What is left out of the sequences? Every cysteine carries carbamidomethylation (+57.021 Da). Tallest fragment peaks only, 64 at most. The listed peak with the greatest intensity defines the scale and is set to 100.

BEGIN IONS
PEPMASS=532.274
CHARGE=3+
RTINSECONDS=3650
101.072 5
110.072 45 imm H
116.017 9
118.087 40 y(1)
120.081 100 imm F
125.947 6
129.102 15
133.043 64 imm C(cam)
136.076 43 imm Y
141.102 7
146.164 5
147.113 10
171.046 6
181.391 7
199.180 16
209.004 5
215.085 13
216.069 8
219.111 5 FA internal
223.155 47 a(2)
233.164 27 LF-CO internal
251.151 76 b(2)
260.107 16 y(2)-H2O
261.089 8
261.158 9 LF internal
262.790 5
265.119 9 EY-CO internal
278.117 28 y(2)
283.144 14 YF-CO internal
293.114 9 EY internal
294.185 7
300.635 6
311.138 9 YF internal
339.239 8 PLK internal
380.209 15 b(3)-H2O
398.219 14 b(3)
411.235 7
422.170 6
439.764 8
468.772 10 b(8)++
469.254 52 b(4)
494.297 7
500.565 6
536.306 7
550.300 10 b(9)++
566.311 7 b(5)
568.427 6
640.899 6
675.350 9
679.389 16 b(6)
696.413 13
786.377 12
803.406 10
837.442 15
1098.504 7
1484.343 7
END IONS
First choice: HLFAPLKEYFACV
Conf.: 0.99
Modifications: only the fixed ones
Monoisotopic mass: 1593.8014 Da
Matched intensity: 72%
Backbone bonds with an ion: 9 of 12
Protein: DNA (cytosine-5)-methyltransferase 3A (Dnmt3a, O88508)
Residues: 896-908
Measured neutral mass: 1593.800 Da
Residues whose order the peaks leave open: H1-L2, K7-E8, F10-A11

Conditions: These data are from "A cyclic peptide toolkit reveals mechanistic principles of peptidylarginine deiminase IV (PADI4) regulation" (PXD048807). Biological source: Mus musculus. Sample details: strain: E14 mouse embryonic stem cells; material: cell lysate; genotype: stable expression of human PADI4; extract: cyclic peptide pull-down. The protease used was trypsin. Measured on Q Exactive (HCD).